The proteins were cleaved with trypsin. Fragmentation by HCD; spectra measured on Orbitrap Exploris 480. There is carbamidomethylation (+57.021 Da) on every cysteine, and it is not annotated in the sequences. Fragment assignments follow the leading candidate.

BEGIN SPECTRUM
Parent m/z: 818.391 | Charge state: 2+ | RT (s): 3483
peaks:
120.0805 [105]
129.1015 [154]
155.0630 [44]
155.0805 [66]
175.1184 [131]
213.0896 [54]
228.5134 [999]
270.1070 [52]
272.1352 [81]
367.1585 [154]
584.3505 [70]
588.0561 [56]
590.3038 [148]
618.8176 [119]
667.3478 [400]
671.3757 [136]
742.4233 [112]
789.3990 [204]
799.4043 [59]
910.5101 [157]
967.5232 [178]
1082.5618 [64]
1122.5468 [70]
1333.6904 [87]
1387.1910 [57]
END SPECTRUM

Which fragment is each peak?
y1 +R (175.12); y6 (584.35); y7 +S (671.38); y8 +A (742.42); y10 +PA (910.51); y11 +G (967.52); y12 +D (1082.56); y13++ +P (590.30); y14++ +G (618.82); y15 +P (1333.69); y15++ (667.35); internal-PG (155.08); internal-GPD (270.11); internal-PGPD (367.16)

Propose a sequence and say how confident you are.
(ac)-MEPGPDGPAASGPAAIR
How sure: very strong